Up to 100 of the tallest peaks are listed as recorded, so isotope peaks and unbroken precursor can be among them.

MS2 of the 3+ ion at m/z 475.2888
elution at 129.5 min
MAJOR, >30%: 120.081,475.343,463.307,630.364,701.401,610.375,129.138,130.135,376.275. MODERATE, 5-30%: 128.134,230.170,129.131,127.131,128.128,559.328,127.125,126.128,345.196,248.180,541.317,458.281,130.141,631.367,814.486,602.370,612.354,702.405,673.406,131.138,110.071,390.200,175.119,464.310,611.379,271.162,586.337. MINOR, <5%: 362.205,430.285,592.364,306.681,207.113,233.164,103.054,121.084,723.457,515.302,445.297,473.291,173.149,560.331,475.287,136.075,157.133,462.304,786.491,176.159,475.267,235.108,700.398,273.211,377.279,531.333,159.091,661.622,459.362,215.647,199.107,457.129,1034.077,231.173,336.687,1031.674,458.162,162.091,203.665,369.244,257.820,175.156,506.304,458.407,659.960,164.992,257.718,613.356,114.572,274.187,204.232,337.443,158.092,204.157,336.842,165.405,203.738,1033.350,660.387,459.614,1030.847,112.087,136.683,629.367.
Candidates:
* [TMT6plex]-DITAALFSK[TMT6plex] - 99%
PTMs: a TMT 6/10/11-plex tag on the N-terminus and a TMT 6/10/11-plex tag on K9
Calculated mass: 1422.8488 Da
Bond coverage: 8 of 8
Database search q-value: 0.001
Species: Mus musculus
Residues the ladder does not order: none
Marked peaks: immonium F (120.081), immonium F isotope (121.084), reporter ion (126.128), reporter ion (127.125), reporter ion (127.131), reporter ion (128.128), reporter ion (128.134), reporter ion (129.131), reporter ion (129.138), reporter ion (130.135), reporter ion (130.141), reporter ion (131.138), int. FS-CO (207.113), intact tag (230.170), intact tag isotope (231.173), int. FS (235.108), b(1)+ (345.196), y(1)+ (376.275), y(1)+ isotope (377.279), a(2)+ (430.285), y(2)-H2O+ (445.297), b(2)+ (458.281), y(2)+ (463.307), y(2)+ isotope (464.310), precursor+++ (475.287), a(3)+ (531.333), b(3)-H2O+ (541.317), b(3)+ (559.328), b(3)+ isotope (560.331), y(3)-H2O+ (592.364), a(4)+ (602.370), y(3)+ (610.375), y(3)+ isotope (611.379), b(4)-H2O+ (612.354), b(4)-H2O+ isotope (613.356), b(4)+ (630.364), b(4)+ isotope (631.367), a(5)+ (673.406), b(5)+ (701.401), b(5)+ isotope (702.405), y(4)+ (723.457), a(6)+ (786.491), b(6)+ (814.486)

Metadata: Species: Mus musculus. The sample: material: primary lung fibroblasts; tmt channels: control, hypoosmotic, hyperosmotic, low temperature, high temperature (duplicates) mixed in one run. Proteins were cut into peptides with trypsin. Fragmentation by HCD; spectra measured on Q Exactive.